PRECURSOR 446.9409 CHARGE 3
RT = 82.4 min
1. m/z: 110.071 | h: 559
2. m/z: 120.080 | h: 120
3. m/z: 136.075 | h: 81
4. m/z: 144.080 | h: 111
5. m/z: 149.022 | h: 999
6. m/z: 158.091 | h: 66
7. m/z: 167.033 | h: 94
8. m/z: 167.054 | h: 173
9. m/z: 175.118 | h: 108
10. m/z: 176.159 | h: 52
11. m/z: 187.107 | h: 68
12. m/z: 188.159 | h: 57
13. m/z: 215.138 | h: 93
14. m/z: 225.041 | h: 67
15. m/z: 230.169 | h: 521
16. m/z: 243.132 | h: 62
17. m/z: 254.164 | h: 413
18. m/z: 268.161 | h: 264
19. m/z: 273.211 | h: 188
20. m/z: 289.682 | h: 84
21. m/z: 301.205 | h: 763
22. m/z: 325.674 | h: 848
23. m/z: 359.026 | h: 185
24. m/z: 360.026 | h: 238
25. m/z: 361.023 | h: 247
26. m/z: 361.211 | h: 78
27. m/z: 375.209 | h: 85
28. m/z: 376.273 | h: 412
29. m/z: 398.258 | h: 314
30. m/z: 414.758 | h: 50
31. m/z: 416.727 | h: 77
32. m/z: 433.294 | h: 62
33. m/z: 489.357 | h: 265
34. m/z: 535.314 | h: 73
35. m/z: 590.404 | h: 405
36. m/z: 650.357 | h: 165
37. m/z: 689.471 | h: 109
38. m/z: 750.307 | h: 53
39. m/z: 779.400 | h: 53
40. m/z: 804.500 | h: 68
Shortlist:
- (+229.16)-APHDVTLK(+229.16): 0.99
Formula: C55[13C]8H105N13[15N]2O16
Intensity explained: 58%
Bonds covered: 7 of 7
Organism: Rattus norvegicus
Observed mass: 1337.801 Da
Residues the ladder does not order: none
Ions assigned:
- H immonium, 110.071
- internal-TL, 215.138
- intact tag, 230.169
- b3^2, 268.161
- a1, 273.211
- b1, 301.205
- b4^2, 325.674
- b5^2, 375.209
- y1, 376.273
- b2, 398.258
- b6-18^2, 416.727
- y2, 489.357
- b3, 535.314
- y3, 590.404
- y4, 689.471
- y5, 804.500

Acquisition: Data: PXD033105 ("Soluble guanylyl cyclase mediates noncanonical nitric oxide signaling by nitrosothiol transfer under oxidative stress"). The study's record names Mus musculus and Rattus norvegicus. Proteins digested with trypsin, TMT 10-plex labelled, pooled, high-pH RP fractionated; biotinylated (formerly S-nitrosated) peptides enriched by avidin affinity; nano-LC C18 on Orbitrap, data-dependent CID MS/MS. The sample was digested using trypsin. The experiment used Q Exactive HF as its mass spectrometer.